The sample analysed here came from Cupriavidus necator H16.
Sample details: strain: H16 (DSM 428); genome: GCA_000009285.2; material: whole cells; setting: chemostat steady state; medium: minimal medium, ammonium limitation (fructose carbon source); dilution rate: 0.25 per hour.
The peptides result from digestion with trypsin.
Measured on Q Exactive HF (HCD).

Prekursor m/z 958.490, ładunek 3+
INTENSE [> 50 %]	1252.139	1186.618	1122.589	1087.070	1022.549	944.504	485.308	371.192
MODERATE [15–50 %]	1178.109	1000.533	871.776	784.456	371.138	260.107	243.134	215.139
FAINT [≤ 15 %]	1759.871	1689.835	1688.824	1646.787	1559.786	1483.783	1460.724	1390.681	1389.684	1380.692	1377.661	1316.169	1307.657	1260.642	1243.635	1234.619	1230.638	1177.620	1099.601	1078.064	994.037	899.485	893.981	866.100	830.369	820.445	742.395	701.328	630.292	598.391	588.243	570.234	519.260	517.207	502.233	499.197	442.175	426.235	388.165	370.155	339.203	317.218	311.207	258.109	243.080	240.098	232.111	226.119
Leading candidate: IEQMQAEGVTFRPGVMVTDGELPAGIK [high, 99%]
Chemical formula: C125H205N33O40S2
Theoretical neutral mass: 2872.4463 Da
Explained intensity: 85%
Bonds covered: 20 of 26
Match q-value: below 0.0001
Measured neutral mass: 2872.448 Da
Residues whose order the peaks leave open: P13-V15, G20-E21, P23-A24, G25-K27
Peak assignments: 215.14 = a2+, 226.12 = int. PAG, 232.11 = int. QM-CO, 240.10 = int. EQ-H2O, 243.13 = b2+, 258.11 = int. EQ, 260.11 = int. QM, 317.22 = y3+, 339.20 = int. LPAG, 371.19 = b3+, 388.17 = int. QMQ, 485.31 = y5+, 502.23 = b4+, 517.21 = int. EQMQ, 598.39 = y6+, 630.29 = b5+, 701.33 = b6+, 742.40 = y15++, 784.46 = y8+, 820.45 = y16++, 830.37 = b7+, 893.98 = y17++, 899.49 = y9+, 944.50 = y18++, 994.04 = y19++, 1000.53 = y10+, 1022.55 = y20++, 1078.06 = y21-H2O++, 1087.07 = y21++, 1099.60 = y11+, 1122.59 = y22++, 1177.62 = y23-H2O++, 1178.11 = y23-NH3++, 1186.62 = y23++, 1230.64 = y12+, 1243.64 = y24-NH3++, 1252.14 = y24++, 1316.17 = y25++, 1380.69 = y26++, 1390.68 = b12+, 1483.78 = y15+